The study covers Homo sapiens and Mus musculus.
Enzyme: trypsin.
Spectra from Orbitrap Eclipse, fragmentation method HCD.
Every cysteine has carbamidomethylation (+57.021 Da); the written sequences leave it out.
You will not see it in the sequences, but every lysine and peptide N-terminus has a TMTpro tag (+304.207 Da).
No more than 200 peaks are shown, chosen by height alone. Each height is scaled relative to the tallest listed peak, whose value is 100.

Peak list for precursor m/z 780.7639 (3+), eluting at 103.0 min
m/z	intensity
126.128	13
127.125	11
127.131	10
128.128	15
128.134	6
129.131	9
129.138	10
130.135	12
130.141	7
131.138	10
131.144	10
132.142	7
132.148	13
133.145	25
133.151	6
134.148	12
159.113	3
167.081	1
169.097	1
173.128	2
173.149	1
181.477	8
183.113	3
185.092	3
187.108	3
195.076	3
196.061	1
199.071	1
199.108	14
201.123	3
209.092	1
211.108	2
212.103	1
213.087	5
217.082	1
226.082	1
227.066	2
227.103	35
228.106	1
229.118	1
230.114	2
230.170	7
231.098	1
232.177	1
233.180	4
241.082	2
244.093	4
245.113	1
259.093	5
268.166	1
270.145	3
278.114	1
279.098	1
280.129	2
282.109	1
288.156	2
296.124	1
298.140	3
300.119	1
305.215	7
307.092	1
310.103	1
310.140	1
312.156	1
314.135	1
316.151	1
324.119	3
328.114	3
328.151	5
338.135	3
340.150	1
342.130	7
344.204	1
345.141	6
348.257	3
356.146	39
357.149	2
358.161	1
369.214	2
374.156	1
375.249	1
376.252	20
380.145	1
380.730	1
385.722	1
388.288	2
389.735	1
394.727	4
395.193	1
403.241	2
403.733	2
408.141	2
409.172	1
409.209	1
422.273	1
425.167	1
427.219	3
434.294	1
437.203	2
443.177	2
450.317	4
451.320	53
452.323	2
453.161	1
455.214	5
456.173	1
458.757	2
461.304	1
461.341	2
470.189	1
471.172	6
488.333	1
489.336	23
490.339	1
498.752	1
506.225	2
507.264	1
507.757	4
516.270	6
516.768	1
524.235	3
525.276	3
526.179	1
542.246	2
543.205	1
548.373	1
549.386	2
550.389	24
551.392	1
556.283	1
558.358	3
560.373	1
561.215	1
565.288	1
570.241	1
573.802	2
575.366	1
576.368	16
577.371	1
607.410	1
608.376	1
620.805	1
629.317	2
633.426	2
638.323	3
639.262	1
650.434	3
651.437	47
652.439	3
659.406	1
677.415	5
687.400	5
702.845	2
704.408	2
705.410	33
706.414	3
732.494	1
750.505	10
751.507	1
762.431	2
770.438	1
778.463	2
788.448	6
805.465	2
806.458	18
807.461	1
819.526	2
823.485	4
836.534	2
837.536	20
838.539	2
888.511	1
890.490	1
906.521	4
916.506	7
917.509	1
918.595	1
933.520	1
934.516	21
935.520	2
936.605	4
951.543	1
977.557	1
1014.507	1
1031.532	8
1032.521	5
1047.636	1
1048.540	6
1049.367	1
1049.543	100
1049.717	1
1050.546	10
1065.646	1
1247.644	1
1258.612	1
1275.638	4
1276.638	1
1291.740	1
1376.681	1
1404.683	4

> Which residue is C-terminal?
Lysine (K).

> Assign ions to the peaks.
451.320 y1 +K | 550.389 y2 +V | 651.437 y3 +T | 750.505 y4 +V | 837.536 y5 +S | 936.605 y6 +V | 1065.646 y7 +E | 1291.740 y9 +PE | 376.252 b1 +A | 489.336 b2 +L | 576.368 b3 +S | 705.410 b4 +E | 806.458 b5 +T | 934.516 b6 +Q | 1049.543 b7 +D | 1275.638 b9 +PE | 1404.683 b10 +E | 434.294 y1-NH3 | 633.426 y3-H2O | 732.494 y4-H2O | 819.526 y5-H2O | 918.595 y6-H2O | 1047.636 y7-H2O | 558.358 b3-H2O | 687.400 b4-H2O | 788.448 b5-H2O | 916.506 b6-H2O | 1031.532 b7-H2O | 1032.521 b7-NH3 | 1258.612 b9-NH3 | 348.257 a1 | 461.341 a2 | 548.373 a3 | 677.415 a4 | 778.463 a5 | 906.521 a6 | 1247.644 a9 | 1376.681 a10 | 159.113 internal-VS-CO | 169.097 internal-VS-H2O | 173.128 internal-LS-CO | 183.113 internal-LS-H2O | 185.092 internal-DP-CO | 187.108 internal-VS | 199.071 internal-SE-H2O | 199.108 internal-PE-CO | 201.123 internal-LS | 209.092 internal-PE-H2O | 211.108 internal-EV-H2O | 212.103 internal-TQ-H2O | 213.087 internal-DP | 217.082 internal-SE | 227.103 internal-PE | 229.118 internal-EV | 230.114 internal-TQ | 231.098 internal-ET | 241.082 internal-EE-H2O | 244.093 internal-QD | 259.093 internal-EE | 270.145 internal-SVT-H2O | 288.156 internal-SVT | 298.140 internal-EVS-H2O | 316.151 internal-EVS | 324.119 internal-DPE-H2O | 338.135 internal-PEE-H2O | 340.150 internal-EEV-H2O | 342.130 internal-DPE | 345.141 internal-TQD | 356.146 internal-PEE | 358.161 internal-EEV | 455.214 internal-PEEV | 470.189 internal-QDPE | 471.172 internal-DPEE | 542.246 internal-PEEVS | 305.215 intact tag | 126.128 reporter | 127.125 reporter | 127.131 reporter | 128.128 reporter | 128.134 reporter | 129.131 reporter | 129.138 reporter | 130.135 reporter | 130.141 reporter | 131.138 reporter | 131.144 reporter | 132.142 reporter | 132.148 reporter | 133.145 reporter | 133.151 reporter | 134.148 reporter | 228.106 internal-PE M+1 | 357.149 internal-PEE M+1 | 452.323 y1 M+1 | 490.339 b2 M+1 | 551.392 y2 M+1 | 577.371 b3 M+1 | 652.439 y3 M+1 | 706.414 b4 M+1 | 751.507 y4 M+1 | 807.461 b5 M+1 | 838.539 y5 M+1 | 917.509 b6-H2O M+1 | 935.520 b6 M+1 | 1050.546 b7 M+1 | 1276.638 b9 M+1

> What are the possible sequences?
ALSETQDPEEVSVTVK
Confidence: near certain

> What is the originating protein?
Clathrin heavy chain 1 (CLTC, Q00610, Homo sapiens), residues 978 to 993; the same sequence is also encoded elsewhere (other genes: 2).

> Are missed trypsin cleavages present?
No missed cleavages.

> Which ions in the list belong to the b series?
b1, b2, b3, b4, b5, b6, b7, b9 and b10.